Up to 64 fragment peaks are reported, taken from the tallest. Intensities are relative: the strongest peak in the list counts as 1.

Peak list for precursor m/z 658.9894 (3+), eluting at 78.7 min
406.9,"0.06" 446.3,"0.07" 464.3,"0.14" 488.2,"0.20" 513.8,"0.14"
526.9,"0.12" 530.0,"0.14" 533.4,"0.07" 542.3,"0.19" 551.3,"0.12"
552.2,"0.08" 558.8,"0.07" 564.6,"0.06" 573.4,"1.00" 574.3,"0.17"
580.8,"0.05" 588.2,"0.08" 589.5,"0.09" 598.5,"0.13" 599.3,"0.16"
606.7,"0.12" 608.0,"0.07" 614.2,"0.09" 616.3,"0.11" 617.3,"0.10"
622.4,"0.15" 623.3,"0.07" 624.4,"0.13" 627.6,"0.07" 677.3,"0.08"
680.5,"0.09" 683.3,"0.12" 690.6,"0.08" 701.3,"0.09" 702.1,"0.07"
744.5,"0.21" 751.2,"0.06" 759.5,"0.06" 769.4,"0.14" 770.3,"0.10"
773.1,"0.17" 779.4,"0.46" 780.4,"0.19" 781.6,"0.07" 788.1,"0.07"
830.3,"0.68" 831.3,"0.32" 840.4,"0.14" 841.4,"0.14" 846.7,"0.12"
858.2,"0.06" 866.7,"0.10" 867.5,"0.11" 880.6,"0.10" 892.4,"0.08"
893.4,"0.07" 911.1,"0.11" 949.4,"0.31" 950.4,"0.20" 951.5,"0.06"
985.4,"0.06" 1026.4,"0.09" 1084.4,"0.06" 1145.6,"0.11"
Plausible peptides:
- R[+10.0083]SDSASSEPVGIYQGFEK[+8.0142]	almost certain
Error: +0.7 ppm; Bond coverage: 12 of 17; From protein: Protein kinase C delta type (PRKCD, Q05655); Position in protein: 301-318; Taxon: Homo sapiens; Stretches of unproven order: R1-S6
What each peak is: 488.2 -> y(4), 616.3 -> y(5), 779.4 -> y(6), 892.4 -> y(7), 949.4 -> y(8), 1145.6 -> y(10), 573.4 -> y(10)(2+), 614.2 -> b(6), 701.3 -> b(7), 830.3 -> b(8), 464.3 -> b(9)(2+), 1026.4 -> b(10), 513.8 -> b(10)(2+), 542.3 -> b(11)(2+), 680.5 -> b(13)(2+), 744.5 -> b(14)(2+), 773.1 -> b(15)(2+), 846.7 -> b(16)(2+), 911.1 -> b(17)(2+), 683.3 -> b(7)-H2O, 533.4 -> b(11)-H2O(2+), 599.3 -> y(5)-NH3 or b(12)(2+), 780.4 -> y(6) isotope, 831.3 -> b(8) isotope, 950.4 -> y(8) isotope

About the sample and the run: The sample is from Homo sapiens. Sample details: strain: RPE-1; material: cell lysate; extract: GFP nanotrap immunoprecipitation; silac channels: GFP (light), GFP-SNX3 (medium), GFP-SNX12 (heavy). The digest was prepared with trypsin. These are CID spectra acquired on LTQ Orbitrap Velos. Fragment masses are of low resolution, good to about 0.5 m/z.